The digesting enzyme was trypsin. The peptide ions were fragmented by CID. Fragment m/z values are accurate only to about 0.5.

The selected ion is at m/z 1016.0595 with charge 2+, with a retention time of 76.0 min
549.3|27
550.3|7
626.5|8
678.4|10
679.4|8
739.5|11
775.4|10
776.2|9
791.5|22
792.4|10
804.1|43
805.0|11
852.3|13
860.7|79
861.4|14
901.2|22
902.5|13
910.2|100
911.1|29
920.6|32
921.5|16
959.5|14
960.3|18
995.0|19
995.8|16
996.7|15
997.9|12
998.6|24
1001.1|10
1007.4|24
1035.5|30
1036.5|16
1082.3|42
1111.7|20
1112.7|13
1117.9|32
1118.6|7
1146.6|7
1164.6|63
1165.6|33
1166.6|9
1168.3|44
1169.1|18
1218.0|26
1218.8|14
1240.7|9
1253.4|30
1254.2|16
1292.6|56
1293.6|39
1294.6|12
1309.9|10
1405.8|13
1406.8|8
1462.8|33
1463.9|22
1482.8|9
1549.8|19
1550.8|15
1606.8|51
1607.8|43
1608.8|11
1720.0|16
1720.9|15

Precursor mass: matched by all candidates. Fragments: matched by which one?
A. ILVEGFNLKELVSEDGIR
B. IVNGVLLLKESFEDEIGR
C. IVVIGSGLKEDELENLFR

The answer is C.

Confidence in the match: very strong
Fragment matches: 910.2 y16(2+); 860.7 y15(2+); 1164.6 y9; 1292.6 y10; 1606.8 y14; 1607.8 y14+i; 804.1 y14(2+); 1293.6 y10+i; 1462.8 y12; 1165.6 y9+i; 920.6 y7; 1035.5 y8; 549.3 y4; 791.5 y6; 1463.9 y12+i; 1111.7 b11; 1549.8 y13; 1720.0 y15; 921.5 y7+i; 1036.5 y8+i; 1720.9 y15+i; 1550.8 y13+i; 959.5 y17(2+); 1112.7 b11+i; 902.5 y7-H2O; 1405.8 y11; 739.5 b8; 678.4 y5; 775.4 y13(2+); 792.4 y6+i; 1240.7 b12; 1482.8 b14; 626.5 b7; 1406.8 y11+i; 550.3 y4+i; 1146.6 y9-H2O